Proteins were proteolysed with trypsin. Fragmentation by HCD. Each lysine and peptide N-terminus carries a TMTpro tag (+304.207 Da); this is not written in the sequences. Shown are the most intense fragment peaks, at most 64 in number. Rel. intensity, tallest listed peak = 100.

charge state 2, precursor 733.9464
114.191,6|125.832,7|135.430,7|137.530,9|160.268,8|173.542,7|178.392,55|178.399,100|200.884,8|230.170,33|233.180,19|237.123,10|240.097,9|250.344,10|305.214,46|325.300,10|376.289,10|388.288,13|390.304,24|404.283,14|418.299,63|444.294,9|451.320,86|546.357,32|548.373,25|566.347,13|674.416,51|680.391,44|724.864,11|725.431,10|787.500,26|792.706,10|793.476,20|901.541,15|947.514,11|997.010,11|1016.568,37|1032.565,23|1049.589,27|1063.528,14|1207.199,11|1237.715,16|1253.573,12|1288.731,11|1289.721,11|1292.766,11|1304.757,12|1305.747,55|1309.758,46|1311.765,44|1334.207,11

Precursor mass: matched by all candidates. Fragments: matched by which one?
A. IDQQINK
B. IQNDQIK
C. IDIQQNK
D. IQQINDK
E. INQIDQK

The answer is D, IQQINDK. In terms of matched b and y ions, the counts are 4 for A, 5 for B, 4 for C, 11 for D and 4 for E.

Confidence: near certain, 99%
Peaks accounted for:
451.320 → y1
566.347 → y2
680.391 → y3
793.476 → y4
1049.589 → y6
418.299 → b1
546.357 → b2
674.416 → b3
787.500 → b4
901.541 → b5
1016.568 → b6
1032.565 → y6-NH3
390.304 → a1
725.431 → parent-NH3++
305.214 → whole tag